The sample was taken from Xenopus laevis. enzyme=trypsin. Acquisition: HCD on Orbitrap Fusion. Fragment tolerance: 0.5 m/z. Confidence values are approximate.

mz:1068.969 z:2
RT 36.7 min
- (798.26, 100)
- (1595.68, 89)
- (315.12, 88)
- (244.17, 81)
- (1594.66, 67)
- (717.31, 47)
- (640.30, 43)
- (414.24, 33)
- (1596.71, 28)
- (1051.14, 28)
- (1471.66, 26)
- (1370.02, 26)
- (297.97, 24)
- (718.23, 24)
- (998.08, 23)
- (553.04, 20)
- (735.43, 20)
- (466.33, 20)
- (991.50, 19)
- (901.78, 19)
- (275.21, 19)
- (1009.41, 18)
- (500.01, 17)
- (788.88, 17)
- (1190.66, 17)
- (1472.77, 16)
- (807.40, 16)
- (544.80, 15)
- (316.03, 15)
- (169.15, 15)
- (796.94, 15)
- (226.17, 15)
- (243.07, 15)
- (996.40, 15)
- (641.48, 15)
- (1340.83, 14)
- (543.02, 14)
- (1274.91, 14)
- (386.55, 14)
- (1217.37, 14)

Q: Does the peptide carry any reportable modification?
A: Negative.

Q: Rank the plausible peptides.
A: NEAVEPQEEDEQVSSGFSR
Posterior probability: 99%

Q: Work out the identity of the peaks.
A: 226.17 is b2-H2O | 244.17 is b2 | 297.97 is b3-NH3 | 315.12 is b3 | 414.24 is b4 | 466.33 is y4 | 640.30 is y6 or b6 | 788.88 is y14-H2O++ | 798.26 is y14++ | 996.40 is y9 | 1009.41 is b9-NH3 | 1594.66 is y14

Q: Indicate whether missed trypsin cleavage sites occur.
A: Missed cleavages: none.

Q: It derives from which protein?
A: Apoptosis, caspase activation inhibitor L homeolog (aven.L, A1L2J7), residues 60 to 78 (shared; other genes: 1).

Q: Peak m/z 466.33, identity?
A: The peak at m/z 466.33 comes from y4, that is, the last 4 residues (GFSR), charge 1+.

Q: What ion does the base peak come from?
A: Identity of m/z 798.26: y14++ - the last 14 residues (PQEEDEQVSSGFSR), charge 2+.